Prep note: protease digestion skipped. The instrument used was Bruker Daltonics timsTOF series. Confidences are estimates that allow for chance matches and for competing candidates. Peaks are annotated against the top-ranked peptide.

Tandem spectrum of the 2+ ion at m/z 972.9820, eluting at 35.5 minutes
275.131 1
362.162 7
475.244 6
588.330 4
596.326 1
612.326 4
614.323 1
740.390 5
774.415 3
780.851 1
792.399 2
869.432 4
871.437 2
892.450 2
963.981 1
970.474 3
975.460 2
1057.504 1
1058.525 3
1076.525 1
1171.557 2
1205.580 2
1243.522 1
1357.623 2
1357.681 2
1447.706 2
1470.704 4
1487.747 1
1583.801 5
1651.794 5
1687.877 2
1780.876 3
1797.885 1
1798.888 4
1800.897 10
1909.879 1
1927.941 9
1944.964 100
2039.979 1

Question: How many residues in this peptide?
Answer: 17 residues in total.

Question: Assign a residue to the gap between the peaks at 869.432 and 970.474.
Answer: gap=101.042; residue=threonine (T); residue mass=101.048

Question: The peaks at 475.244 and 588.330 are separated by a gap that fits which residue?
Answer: The step is 113.086; leucine or isoleucine (L/I) has residue mass 113.084 and matches it.

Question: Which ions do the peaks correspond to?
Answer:
- 275.131: y2 +QQ
- 362.162: y3 +S
- 475.244: y4 +L
- 588.330: y5 +L
- 774.415: y6 +W
- 975.460: y8 +SN
- 1076.525: y9 +T
- 1205.580: y10 +E
- 1800.897: y15
- 612.326: b6
- 740.390: b7 +Q
- 869.432: b8 +E
- 970.474: b9 +T
- 1057.504: b10 +S
- 1171.557: b11 +N
- 1357.623: b12 +W
- 1470.704: b13 +L
- 1583.801: b14 +L
- 792.399: b14²⁺
- 1798.888: b16 +SQ
- 871.437: y7-NH3
- 1058.525: y9-H2O
- 892.450: y15-NH3²⁺
- 1780.876: b16-H2O
- 963.981: precursor-H2O²⁺
- 1944.964: precursor
- 596.326: internal-PEKLQ

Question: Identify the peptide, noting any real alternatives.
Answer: GSPEKLQETSNWLLSQQ
Confidence: almost certain, 99%